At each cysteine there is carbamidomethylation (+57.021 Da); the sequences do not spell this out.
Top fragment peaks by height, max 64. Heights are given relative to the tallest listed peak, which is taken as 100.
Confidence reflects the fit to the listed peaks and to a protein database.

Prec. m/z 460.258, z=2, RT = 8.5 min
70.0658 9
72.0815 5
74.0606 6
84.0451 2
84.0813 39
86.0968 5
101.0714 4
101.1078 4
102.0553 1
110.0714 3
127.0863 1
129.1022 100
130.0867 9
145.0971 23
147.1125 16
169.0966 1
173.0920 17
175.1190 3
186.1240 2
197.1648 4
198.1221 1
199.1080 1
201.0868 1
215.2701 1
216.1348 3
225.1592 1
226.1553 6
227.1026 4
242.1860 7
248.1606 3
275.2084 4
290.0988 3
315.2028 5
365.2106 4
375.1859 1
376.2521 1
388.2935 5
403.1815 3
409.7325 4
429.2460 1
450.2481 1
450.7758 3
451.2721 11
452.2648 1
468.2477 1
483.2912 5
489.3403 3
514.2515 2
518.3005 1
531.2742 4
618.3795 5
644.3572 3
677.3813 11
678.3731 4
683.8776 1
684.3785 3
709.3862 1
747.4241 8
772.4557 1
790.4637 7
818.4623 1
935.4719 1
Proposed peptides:
  TAEELKTK [0.99]
PTMs: none; Molecular formula: C39H70N10O15; Share of listed intensity explained: 64%; Bond coverage: 7 of 7; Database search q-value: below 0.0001; Source protein: Thioredoxin (A0A7M7T7S9); Organism: Nasonia vitripennis; Stretches of unproven order: none
Assigned peaks: {"129.10": "y1-H2O", "84.08": "imm. K-NH3", "145.10": "a2", "173.09": "b2", "147.11": "y1", "130.09": "y1-NH3", "747.42": "y6", "74.06": "a1", "86.10": "imm. L/I", "618.38": "y5", "101.11": "imm. K", "409.73": "y7++", "365.21": "y6-H2O++", "489.34": "y4", "248.16": "y2", "84.05": "imm. E-H2O", "376.25": "y3", "102.06": "imm. E", "818.46": "y7"}
Another precursor seems to contribute: KLSSDLKK, charge 2, m/z 459.78; its peaks: b2 242.19, y2 275.21, y3 388.29, b5 531.27, b6 644.36, y6 677.38, b7 772.46, y7 790.46

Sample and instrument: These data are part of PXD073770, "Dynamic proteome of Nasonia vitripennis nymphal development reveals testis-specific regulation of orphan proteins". Biological source: Nasonia vitripennis. Digestion of the proteins employed trypsin. The spectra were recorded on Q Exactive HF.